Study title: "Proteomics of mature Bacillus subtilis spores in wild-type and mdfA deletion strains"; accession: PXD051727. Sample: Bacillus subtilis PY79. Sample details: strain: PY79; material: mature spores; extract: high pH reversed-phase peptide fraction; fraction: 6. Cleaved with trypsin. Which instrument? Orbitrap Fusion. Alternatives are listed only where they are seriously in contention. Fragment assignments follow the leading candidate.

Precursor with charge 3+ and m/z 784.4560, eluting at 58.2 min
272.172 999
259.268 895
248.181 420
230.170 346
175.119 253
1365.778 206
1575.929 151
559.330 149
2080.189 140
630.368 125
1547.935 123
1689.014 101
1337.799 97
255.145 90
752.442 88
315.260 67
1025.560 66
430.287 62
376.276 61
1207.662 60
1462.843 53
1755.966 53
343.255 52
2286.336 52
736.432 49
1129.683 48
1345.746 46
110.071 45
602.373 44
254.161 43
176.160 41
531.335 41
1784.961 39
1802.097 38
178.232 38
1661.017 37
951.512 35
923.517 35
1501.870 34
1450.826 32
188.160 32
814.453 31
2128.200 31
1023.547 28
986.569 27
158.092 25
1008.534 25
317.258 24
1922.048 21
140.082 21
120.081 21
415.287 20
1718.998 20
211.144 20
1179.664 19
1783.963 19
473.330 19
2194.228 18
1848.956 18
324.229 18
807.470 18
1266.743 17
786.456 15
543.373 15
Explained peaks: 175.119 = y1, 272.172 = y2, 986.569 = y8, 343.255 = b1, 430.287 = b2, 559.330 = b3, 630.368 = b4, 814.453 = b6, 951.512 = b7, 1008.534 = b8, 1462.843 = b10, 1575.929 = b11, 1689.014 = b12, 1802.097 = b13, 2080.189 = b15, 158.092 = y1-17, 254.161 = y2-18, 255.145 = y2-17, 315.260 = a1, 531.335 = a3, 602.373 = a4, 786.456 = a6, 923.517 = a7, 1547.935 = a11, 1661.017 = a12, 211.144 = internal-PI, 324.229 = internal-PII, 415.287 = internal-GK[+229.1629], 736.432 = internal-PSHGK[+229.1629], 110.071 = H immonium, 230.170 = cleaved tag
Match: [+229.1629]-LSEAPSHGK[+229.1629]PIILYDPR
Confidence: 99%
Modified residues: a TMT 6/10/11-plex tag on the N-terminus and a TMT 6/10/11-plex tag on K9
Chemical formula: C102[13C]8H177N25[15N]2O29
Monoisotopic mass: 2350.3415 Da
Precursor error: +2.0 ppm
Matched intensity: 55%
From protein: Sporulation initiation inhibitor protein Soj (soj, P37522)
Location: 219-235
Observed mass: 2350.346 Da
Order not fixed by the main ion series: P5-S6, Y14-D15